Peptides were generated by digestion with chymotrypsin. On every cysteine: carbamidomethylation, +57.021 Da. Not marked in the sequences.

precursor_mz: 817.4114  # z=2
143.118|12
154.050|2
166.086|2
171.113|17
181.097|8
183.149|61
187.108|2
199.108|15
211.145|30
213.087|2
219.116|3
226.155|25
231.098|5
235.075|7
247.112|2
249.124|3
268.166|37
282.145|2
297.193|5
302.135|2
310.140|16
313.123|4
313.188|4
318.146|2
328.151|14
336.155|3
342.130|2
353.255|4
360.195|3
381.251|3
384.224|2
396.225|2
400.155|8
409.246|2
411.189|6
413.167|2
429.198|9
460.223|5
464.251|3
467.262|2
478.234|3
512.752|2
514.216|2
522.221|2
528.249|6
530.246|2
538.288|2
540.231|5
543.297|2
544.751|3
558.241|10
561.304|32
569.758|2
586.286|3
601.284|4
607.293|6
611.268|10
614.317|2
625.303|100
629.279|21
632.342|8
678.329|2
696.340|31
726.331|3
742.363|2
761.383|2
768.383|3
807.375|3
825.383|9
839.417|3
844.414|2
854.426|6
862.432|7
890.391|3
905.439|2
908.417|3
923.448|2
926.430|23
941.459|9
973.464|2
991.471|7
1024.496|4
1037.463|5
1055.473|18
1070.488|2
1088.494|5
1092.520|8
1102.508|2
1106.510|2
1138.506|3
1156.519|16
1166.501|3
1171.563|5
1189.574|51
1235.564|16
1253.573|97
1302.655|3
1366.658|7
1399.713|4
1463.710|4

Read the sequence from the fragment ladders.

A neutral mass of 1632.808 Da follows from the precursor at m/z 817.4114 with charge 2+.

y fragments, read from the C-terminus, starting with one water and one proton (19.018):
y1 166.086: +147.068 = F
y2 313.123: +147.037 = M(+15.99)
y3 400.155: +87.032 = S
y4 528.249: +128.094 = K
y5 625.303: +97.054 = P
y6 696.340: +71.037 = A
y7 825.383: +129.043 = E
y8 926.430: +101.047 = T
y9 1055.473: +129.043 = E
y10 1156.519: +101.046 = T
y11 1253.573: +97.054 = P
y12 1366.658: +113.085 = L/I
y13 1463.710: +97.052 = P
Last y ion to MH+: 170.11 = maybe A + V, or G + L/I; order not shown

In the b series, reading runs from the N-terminus and begins at a proton (1.007):
b2 171.113: +170.106 = maybe A + V, or G + L/I; order not shown
b3 268.166: +97.053 = P
b4 381.251: +113.085 = L/I

Combined: [170.106]PLPTETEAPKSM[Oxidation]F. These steps give only the mass of each gap. L = Leu or Ile.

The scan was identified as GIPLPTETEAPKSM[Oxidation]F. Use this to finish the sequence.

170.106: GI, 170.106 by calculation
Whole peptide: calculated 1632.807 Da, measured 1632.808.

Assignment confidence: secure
What each peak is: [(166.086, "y1"), (313.123, "y2"), (400.155, "y3"), (528.249, "y4"), (625.303, "y5"), (696.340, "y6"), (825.383, "y7"), (926.430, "y8"), (1055.473, "y9"), (1156.519, "y10"), (1253.573, "y11"), (1366.658, "y12"), (1463.710, "y13"), (171.113, "b2"), (268.166, "b3"), (381.251, "b4"), (249.124, "y2-CH4SO"), (336.155, "y3-CH4SO"), (464.251, "y4-CH4SO"), (561.304, "y5-CH4SO"), (607.293, "y5-H2O"), (632.342, "y6-CH4SO"), (678.329, "y6-H2O"), (761.383, "y7-CH4SO"), (807.375, "y7-H2O"), (862.432, "y8-CH4SO"), (908.417, "y8-H2O"), (991.471, "y9-CH4SO"), (1037.463, "y9-H2O"), (1092.520, "y10-CH4SO"), (1138.506, "y10-H2O"), (569.758, "y10-H2O^2"), (1189.574, "y11-CH4SO"), (1235.564, "y11-H2O"), (1302.655, "y12-CH4SO"), (1399.713, "y13-CH4SO"), (143.118, "a2"), (353.255, "a4"), (181.097, "int(PT-H2O)"), (183.149, "int(IP-CO)"), (199.108, "int(PT)"), (211.145, "int(IP)"), (213.087, "int(TE-H2O)"), (226.155, "int(PK)"), (231.098, "int(TE)"), (235.075, "int(SM[Oxidation])"), (297.193, "int(APK)"), (302.135, "int(TEA)"), (310.140, "int(PTE-H2O)"), (313.188, "int(PKS)"), (328.151, "int(PTE)"), (384.224, "int(APKS)"), (409.246, "int(PLPT)"), (429.198, "int(PTET)"), (460.223, "int(PKSM[Oxidation])"), (538.288, "int(PLPTE)"), (558.241, "int(PTETE)"), (629.279, "int(PTETEA)")]